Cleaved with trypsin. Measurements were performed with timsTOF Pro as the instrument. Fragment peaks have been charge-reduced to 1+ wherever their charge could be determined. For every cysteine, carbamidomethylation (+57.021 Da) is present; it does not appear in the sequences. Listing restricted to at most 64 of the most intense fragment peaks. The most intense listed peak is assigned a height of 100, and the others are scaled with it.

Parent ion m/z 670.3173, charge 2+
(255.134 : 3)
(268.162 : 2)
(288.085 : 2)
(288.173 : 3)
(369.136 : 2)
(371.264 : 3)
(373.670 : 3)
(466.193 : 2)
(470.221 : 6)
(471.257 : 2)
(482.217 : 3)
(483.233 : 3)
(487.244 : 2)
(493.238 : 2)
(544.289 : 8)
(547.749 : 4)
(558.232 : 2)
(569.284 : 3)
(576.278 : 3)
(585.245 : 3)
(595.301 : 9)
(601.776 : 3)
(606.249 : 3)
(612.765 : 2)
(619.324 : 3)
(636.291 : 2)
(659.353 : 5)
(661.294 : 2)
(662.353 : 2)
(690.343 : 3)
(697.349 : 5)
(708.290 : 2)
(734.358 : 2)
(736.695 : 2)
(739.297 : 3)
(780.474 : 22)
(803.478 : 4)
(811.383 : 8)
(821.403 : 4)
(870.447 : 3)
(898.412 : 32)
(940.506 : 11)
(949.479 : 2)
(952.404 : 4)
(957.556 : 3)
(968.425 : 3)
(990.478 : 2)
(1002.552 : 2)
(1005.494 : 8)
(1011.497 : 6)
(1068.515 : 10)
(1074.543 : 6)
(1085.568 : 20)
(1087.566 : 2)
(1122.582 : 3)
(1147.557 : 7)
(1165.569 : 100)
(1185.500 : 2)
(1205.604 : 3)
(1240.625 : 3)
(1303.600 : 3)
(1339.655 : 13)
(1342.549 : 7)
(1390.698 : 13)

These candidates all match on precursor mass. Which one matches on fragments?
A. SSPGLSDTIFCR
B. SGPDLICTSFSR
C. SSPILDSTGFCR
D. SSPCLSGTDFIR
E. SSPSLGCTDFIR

Answer A: SSPGLSDTIFCR.

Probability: 99%
Peaks accounted for: 482.217 (y(3) +FCR), 595.301 (y(4) +I), 811.383 (y(6) +DT), 898.412 (y(7) +S), 1011.497 (y(8) +L), 1068.515 (y(9) +G), 1165.569 (y(10) +P), 1005.494 (b(10)), 1147.557 (y(10)-H2O)